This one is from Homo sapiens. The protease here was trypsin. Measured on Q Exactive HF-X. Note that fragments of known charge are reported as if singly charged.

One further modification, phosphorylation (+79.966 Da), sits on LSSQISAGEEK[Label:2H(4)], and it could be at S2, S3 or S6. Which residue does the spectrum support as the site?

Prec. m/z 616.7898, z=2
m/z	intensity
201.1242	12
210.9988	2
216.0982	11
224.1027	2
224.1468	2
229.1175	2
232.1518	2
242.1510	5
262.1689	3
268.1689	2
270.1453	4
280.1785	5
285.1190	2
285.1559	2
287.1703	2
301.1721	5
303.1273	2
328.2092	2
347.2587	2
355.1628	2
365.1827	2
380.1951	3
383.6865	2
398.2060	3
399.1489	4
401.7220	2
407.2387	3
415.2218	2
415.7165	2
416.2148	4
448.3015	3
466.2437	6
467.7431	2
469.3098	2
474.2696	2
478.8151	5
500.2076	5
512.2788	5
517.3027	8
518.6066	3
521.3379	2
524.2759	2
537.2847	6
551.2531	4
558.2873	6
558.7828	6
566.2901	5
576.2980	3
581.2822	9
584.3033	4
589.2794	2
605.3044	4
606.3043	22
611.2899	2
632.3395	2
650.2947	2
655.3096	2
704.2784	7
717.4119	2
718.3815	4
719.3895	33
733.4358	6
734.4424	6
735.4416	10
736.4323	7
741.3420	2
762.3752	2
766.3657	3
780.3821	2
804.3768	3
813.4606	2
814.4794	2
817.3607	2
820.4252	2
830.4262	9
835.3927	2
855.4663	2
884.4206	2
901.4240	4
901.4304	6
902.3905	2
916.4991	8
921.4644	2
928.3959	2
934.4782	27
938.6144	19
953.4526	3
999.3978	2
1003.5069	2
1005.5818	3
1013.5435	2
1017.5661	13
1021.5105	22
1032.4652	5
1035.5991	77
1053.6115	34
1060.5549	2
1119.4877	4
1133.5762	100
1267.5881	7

S6 accounts for b4 at 416.2148, y6 at 704.2784 and y7 at 817.3607, which S3 cannot do. S6 fits b2 at 201.1242, y6 at 704.2784 and y9 at 1032.4652; the alternative, S2, fails to. S6 bears the modification, and the peptide is LSSQIS[Phospho]AGEEK[Label:2H(4)].

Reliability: near certain
Matched peaks: b2 at 201.1242 | y2-H2O at 262.1689 | b3-H2O at 270.1453 | y2 at 280.1785 | b4-H2O at 398.2060 | b4 at 416.2148 | y4 at 466.2437 | y9-H3PO4++ at 467.7431 | b5-NH3 at 512.2788 | y5 at 537.2847 | y6-H3PO4 at 606.3043 | y6 at 704.2784 | y7-H3PO4 at 719.3895 | y7 at 817.3607 | y8-NH3 at 928.3959 | y9-H3PO4 at 934.4782 | y10-H3PO4 at 1021.5105 | y9 at 1032.4652 | y10 at 1119.4877